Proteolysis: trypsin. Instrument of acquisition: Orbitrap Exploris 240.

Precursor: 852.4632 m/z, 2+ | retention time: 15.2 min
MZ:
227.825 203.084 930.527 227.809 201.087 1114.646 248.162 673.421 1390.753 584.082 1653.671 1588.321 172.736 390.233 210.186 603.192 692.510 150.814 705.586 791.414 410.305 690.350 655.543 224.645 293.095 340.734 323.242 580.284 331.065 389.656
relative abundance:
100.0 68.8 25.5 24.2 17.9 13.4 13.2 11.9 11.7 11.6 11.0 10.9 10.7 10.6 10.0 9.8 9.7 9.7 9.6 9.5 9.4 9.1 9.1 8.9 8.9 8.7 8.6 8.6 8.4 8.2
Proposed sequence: EAIFEALEQALVAATK - highly likely
Modifications: none
Formula: C77H126N18O25
Mass error: -1.4 ppm
Intensity explained: 21%
Backbone bonds with an ion: 7 of 15
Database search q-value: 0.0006
Residues whose order the peaks leave open: E1-A2, F4-E5, A6-L7, E8-Q9, A10-V12, T15-K16
Annotation: 248.162 = y2; 390.233 = y4; 673.421 = y7; 930.527 = y9; 1114.646 = y11; 1390.753 = y13; 201.087 = b2